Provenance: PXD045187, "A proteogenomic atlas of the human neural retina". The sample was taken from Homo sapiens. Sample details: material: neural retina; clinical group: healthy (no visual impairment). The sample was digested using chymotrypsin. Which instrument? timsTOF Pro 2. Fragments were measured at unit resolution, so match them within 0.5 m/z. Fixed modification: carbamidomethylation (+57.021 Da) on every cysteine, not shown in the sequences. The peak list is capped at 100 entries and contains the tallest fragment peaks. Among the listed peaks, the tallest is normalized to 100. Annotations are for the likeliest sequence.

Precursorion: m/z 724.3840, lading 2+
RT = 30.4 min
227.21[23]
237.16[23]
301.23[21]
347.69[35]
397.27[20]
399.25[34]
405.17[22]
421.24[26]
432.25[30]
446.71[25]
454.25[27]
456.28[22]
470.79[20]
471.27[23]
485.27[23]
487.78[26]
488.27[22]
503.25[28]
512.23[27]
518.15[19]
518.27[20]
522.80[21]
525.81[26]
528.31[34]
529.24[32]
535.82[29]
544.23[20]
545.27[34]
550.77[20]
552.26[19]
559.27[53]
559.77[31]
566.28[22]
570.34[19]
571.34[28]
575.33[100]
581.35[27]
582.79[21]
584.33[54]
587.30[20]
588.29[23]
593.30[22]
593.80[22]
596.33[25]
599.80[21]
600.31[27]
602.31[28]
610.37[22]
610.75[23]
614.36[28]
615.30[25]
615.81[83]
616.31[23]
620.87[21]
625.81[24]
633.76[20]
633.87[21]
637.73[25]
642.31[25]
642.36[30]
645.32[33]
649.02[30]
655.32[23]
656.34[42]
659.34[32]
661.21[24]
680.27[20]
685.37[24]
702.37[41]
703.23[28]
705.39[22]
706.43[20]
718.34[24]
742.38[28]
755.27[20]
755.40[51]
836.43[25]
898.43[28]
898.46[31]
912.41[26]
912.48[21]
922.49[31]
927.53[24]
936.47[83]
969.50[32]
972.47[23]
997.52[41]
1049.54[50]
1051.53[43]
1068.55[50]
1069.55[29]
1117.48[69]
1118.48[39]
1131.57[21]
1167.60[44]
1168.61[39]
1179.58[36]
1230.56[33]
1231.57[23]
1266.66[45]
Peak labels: [(706.43, "y(6)"), (936.47, "y(8) +DD"), (1049.54, "y(9) +L"), (399.25, "b(4)"), (512.23, "b(5) +L"), (742.38, "b(7) +DD"), (1068.55, "b(10) +KPT"), (1167.60, "b(11) +V"), (584.33, "b(11) 2+"), (1266.66, "b(12) +V"), (1069.55, "b(10) isotope"), (1168.61, "b(11) isotope")]
Assignment: GLVELDDKPTVVY
Confidence in the match: very strong, 99%
Theoretical neutral mass: 1446.7606 Da; Backbone bonds with an ion: 6 of 12; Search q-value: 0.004; Measured neutral mass: 1446.753 Da; Termini: one end was not made by the enzyme; Residues the ladder does not order: G1-E4, K8-T10